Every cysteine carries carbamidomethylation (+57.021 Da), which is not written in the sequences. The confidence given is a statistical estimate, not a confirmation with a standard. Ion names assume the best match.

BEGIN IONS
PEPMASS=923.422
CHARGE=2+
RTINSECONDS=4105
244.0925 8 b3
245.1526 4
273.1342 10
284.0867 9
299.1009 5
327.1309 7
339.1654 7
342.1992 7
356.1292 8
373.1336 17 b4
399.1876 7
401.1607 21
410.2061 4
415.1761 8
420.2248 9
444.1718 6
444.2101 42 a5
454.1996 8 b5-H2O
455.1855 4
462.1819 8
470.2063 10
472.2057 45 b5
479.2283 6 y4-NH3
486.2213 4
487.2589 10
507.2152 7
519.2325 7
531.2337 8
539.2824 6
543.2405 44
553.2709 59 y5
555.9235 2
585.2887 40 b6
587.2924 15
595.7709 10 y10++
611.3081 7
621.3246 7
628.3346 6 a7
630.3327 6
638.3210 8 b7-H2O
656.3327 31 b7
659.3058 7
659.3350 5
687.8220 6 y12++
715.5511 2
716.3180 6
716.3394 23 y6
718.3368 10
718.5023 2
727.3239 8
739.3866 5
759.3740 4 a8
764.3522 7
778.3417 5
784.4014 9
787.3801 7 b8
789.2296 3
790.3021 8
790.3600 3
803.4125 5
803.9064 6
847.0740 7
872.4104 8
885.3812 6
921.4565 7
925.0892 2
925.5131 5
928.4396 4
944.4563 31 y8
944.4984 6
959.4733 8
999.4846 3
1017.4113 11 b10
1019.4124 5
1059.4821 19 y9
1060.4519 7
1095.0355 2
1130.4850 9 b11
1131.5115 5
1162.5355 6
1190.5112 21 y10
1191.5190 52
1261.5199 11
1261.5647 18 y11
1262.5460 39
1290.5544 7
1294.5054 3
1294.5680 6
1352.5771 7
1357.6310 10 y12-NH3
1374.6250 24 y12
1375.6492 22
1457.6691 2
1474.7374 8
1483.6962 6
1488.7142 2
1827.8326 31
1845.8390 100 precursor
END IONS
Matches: {"AGDEVIAMDDLYGGTYR": "very strong, 99%"}
Elemental formula: C79H120N20O29S | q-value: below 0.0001 | Measured neutral mass: 1844.829 Da | Order not shown by the fragments: A1-D3, G13-R17

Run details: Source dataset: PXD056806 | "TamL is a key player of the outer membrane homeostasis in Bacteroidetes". Species of origin: Flavobacterium johnsoniae. Sample conditions: medium: CYE medium. Digestion enzyme: trypsin. The instrument in this experiment was timsTOF Pro.